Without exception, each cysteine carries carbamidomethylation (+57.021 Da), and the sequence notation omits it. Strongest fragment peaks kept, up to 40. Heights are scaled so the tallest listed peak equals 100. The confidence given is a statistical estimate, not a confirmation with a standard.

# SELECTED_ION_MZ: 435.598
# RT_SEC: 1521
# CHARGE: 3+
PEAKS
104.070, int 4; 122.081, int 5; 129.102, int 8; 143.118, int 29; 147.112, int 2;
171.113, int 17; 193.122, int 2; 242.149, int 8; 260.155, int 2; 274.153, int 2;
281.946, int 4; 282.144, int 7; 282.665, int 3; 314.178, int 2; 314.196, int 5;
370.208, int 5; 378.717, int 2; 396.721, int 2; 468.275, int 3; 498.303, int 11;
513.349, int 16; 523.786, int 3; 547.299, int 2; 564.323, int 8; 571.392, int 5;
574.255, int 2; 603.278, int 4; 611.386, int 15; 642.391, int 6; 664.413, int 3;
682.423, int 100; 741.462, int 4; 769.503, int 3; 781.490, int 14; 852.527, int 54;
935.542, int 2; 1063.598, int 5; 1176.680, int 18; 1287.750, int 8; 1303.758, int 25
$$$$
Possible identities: {"KLQGHVEPLRK": "secure"}
Modified residues: none | Formula: C58H101N19O15 | Calculated mass: 1303.7725 Da | Backbone bonds with an ion: 7 of 10 | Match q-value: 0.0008 | Source protein: E3 ubiquitin-protein ligase TRIM41 (TRIM41, Q8WV44) | Observed mass: 1303.772 Da
Ion assignments:
- 129.102: y1-H2O
- 147.112: y1
- 274.153: b5-NH3++
- 282.665: b5++
- 396.721: b7++
- 468.275: y8++
- 513.349: y4
- 523.786: y9-NH3++
- 547.299: b5-NH3
- 564.323: b5
- 642.391: y5
- 741.462: y6
- 935.542: y8
- 1063.598: y9
- 1176.680: y10

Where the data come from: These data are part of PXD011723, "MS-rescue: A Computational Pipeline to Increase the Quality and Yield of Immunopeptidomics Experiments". Species: Homo sapiens. Sample details: strain: Jurkat; material: cells; health: T-cell acute lymphoblastic leukemia; treatment: lysis with sodium deoxycholate; dose: 0.25% (w/v); extract: HLA class I immunoprecipitation (W6/32); fraction: pooled odd fractions. A protease was not used on the sample before the peptides were measured. The data come from Orbitrap Fusion Lumos.